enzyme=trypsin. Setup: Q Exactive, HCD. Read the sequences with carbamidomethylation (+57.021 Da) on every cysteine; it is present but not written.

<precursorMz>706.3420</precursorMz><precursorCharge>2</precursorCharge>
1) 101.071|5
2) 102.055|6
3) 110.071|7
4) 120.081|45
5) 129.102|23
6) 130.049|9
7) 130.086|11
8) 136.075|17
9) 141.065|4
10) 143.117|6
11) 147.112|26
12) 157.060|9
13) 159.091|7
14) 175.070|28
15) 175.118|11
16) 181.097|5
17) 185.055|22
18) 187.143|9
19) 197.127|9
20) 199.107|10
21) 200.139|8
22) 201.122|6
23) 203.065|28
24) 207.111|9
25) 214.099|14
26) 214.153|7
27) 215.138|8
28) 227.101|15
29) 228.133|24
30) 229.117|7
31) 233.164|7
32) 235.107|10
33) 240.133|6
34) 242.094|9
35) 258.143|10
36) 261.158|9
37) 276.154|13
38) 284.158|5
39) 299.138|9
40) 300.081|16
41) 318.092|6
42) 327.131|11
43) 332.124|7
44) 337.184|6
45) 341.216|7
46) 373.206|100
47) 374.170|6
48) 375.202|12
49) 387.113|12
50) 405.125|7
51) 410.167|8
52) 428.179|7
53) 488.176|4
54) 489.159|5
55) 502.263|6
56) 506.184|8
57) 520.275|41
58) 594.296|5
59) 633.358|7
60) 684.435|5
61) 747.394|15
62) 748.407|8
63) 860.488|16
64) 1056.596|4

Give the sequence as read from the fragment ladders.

The 2+ precursor ion, m/z 706.3420, has neutral mass 1410.669 Da.

Beginning at water plus a proton (19.018), read the y ions from the C-terminus:
y1 147.112: +128.094 = K
y2 276.154: +129.042 = E
y3 373.206: +97.052 = P
y4 520.275: +147.069 = F
y5 633.358: +113.083 = L/I
y6 747.394: +114.036 = N
y7 860.488: +113.094 = L/I
What remains between the final y ion and the whole peptide (MH+)? 551.19 = residues left unassigned

With a proton (1.007) as the starting point, the b ladder from the N-terminus reads:
b2 203.065: +202.058 = perhaps A + M, or D + S (order unknown)
b3 318.092: +115.027 = D
b4 405.125: +87.033 = S

Joining the ladders at b 405.125 and y 860.488: 147.07 = F

Sequence with mass gaps: {202.058}DSFLNLFPEK. Read L as L or I.

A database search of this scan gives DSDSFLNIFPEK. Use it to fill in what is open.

202.058 Da is DS, whose residues add up to 202.059.
Peptide mass: 1410.667 Da (calculated).

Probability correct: 99%
Peak identities: [(102.055, "immonium E"), (120.081, "immonium F"), (129.102, "y_1-H2O"), (130.086, "y_1-NH3"), (147.112, "y_1"), (175.070, "a_2"), (185.055, "b_2-H2O"), (199.107, "internal PE-CO"), (200.139, "internal LN-CO"), (203.065, "b_2"), (207.111, "internal SF-CO"), (227.101, "internal PE"), (228.133, "internal LN"), (233.164, "internal FL-CO"), (235.107, "internal SF"), (258.143, "y_2-H2O"), (261.158, "internal FL"), (276.154, "y_2"), (300.081, "b_3-H2O"), (318.092, "b_3"), (341.216, "internal LNI"), (373.206, "y_3"), (374.170, "internal FPE"), (375.202, "internal FLN"), (387.113, "b_4-H2O"), (405.125, "b_4"), (502.263, "y_4-H2O"), (520.275, "y_4"), (633.358, "y_5"), (747.394, "y_6"), (860.488, "y_7")]